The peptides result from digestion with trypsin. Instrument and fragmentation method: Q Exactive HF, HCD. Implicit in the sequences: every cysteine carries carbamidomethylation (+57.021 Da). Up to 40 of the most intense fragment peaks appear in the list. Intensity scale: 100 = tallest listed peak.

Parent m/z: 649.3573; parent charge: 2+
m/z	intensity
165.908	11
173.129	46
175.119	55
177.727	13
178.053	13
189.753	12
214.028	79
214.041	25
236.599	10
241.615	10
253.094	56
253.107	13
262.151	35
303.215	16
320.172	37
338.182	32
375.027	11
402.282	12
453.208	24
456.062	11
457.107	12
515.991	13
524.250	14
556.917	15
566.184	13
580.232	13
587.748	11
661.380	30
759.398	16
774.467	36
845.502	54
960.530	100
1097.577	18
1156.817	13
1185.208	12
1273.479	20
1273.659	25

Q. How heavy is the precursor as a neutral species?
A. 1296.700 Da = 2 × (m/z − 1.00728).

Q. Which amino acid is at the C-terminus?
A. R, that is, arginine.

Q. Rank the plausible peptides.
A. SLHDALCVVKR
Posterior probability: 99%

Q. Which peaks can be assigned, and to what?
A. 173.129 [a2]; 175.119 [y1]; 253.094 [int HD]; 303.215 [y2]; 320.172 [b3-H2O]; 338.182 [b3]; 402.282 [y3]; 453.208 [b4]; 524.250 [b5]; 661.380 [y5]; 774.467 [y6]; 845.502 [y7]; 960.530 [y8]; 1097.577 [y9]

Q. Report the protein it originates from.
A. T-complex protein 1 subunit alpha (TCP1, P17987), residues 391 to 401.

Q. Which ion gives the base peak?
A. m/z 960.530: y8, the last 8 residues (DALCVVKR), charge 1+.

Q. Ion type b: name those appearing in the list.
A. b3, b4 and b5.

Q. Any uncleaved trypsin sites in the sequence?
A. Uncut after K10; total 1.